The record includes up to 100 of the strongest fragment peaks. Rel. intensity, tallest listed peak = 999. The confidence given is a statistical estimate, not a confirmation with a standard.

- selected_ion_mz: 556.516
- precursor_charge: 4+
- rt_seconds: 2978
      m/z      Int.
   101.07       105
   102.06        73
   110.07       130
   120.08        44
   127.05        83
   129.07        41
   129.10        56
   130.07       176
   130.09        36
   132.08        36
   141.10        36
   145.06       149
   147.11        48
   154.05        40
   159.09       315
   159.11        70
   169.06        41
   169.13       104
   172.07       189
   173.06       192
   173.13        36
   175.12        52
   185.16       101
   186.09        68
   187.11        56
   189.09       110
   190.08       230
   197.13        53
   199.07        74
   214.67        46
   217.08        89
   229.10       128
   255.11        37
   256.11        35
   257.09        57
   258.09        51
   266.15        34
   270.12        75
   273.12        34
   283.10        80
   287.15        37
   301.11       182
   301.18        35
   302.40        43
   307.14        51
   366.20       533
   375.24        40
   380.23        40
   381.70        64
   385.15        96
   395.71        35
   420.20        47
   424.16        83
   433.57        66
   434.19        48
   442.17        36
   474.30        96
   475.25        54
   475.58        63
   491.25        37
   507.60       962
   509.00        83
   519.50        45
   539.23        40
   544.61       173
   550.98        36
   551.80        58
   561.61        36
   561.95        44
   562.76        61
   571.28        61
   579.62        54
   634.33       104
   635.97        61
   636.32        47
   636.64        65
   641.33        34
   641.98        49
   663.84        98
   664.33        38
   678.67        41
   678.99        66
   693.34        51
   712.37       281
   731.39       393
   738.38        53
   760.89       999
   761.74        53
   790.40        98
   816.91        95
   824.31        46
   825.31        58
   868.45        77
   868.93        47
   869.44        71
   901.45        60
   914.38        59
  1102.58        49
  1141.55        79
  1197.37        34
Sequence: NGQWSEPPK(+58.01)C(+57.02)LHPC(+57.02)VISR, probability 75% / something unlisted, probability 25%
Measured neutral mass: 2222.035 Da
Fragment ions:
101.07 → Q immonium
102.06 → E immonium
110.07 → H immonium
159.09 → W immonium
172.07 → b2
175.12 → y1
283.10 → b3-17
366.20 → y6(2+)
375.24 → y3
474.30 → y4
475.58 → y11(3+)
571.28 → y9(2+)
634.33 → y5
641.98 → y15(3+)
664.33 → y10(2+)
731.39 → y6
816.91 → y13-18(2+)
868.45 → y7
1141.55 → y9

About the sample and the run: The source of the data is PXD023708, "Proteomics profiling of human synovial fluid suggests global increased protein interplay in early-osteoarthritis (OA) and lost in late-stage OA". Organism: Homo sapiens. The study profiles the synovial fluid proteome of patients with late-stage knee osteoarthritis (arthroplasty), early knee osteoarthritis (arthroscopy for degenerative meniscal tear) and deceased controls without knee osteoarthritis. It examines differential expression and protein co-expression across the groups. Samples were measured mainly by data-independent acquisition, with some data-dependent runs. The sample: material: synovial fluid; clinical group: knee osteoarthritis. Digestion protease: trypsin. Measured on Q Exactive HF-X (HCD).